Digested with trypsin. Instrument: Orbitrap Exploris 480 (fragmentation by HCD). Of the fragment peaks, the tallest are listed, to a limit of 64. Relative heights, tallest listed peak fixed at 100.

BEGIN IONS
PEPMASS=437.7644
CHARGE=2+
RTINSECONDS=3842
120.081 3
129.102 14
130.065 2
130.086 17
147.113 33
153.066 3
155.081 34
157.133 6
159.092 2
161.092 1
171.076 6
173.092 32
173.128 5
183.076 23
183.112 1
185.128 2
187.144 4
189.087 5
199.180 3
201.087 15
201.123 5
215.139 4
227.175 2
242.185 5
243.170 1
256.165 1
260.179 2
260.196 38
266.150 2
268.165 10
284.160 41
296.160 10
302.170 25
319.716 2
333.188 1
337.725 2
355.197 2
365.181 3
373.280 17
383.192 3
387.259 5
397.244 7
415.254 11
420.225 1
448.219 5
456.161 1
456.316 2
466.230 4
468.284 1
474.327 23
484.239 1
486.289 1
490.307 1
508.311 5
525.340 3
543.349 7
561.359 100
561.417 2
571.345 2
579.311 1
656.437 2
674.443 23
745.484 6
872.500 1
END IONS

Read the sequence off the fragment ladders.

A neutral mass of 873.514 Da follows from the precursor at m/z 437.7644 with charge 2+.

Reading from the C-terminal end, the y series starts at water plus a proton (19.018):
y1 147.113: +128.095 = K
y2 260.196: +113.083 = L/I
y3 373.280: +113.084 = L/I
y4 474.327: +101.047 = T
y5 561.359: +87.032 = S
y6 674.443: +113.084 = L/I
y7 745.484: +71.041 = A
Taking the last y ion from MH+ leaves 129.04 = E

Answer: the peptide is EAISTLLK, with calculated mass 873.517 Da. The steps do not tell L from I, so the letters chosen there are not shown by the ladders.

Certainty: secure, 99%
Matched peaks:
y1: 147.113
y2: 260.196
y3: 373.280
y4: 474.327
y5: 561.359
y6: 674.443
y6²⁺: 337.725
y7: 745.484
b2: 201.087
y1-H2O: 129.102
y1-NH3: 130.086
y2-H2O: 242.185
y2-NH3: 243.170
y4-H2O: 456.316
y5-H2O: 543.349
y6-H2O: 656.437
b2-H2O: 183.076
b3-H2O: 296.160
b4-H2O: 383.192
b5-H2O: 484.239
a2: 173.092
int(AI-CO): 157.133
int(ST-CO): 161.092
int(ST-H2O): 171.076
int(IS-CO): 173.128
int(IS-H2O): 183.112
int(AI): 185.128
int(TL-CO): 187.144
int(ST): 189.087
int(LL-CO): 199.180
int(IS): 201.123
int(TL): 215.139
int(LL): 227.175
int(IST-H2O): 284.160
int(IST): 302.170
int(ISTL): 415.254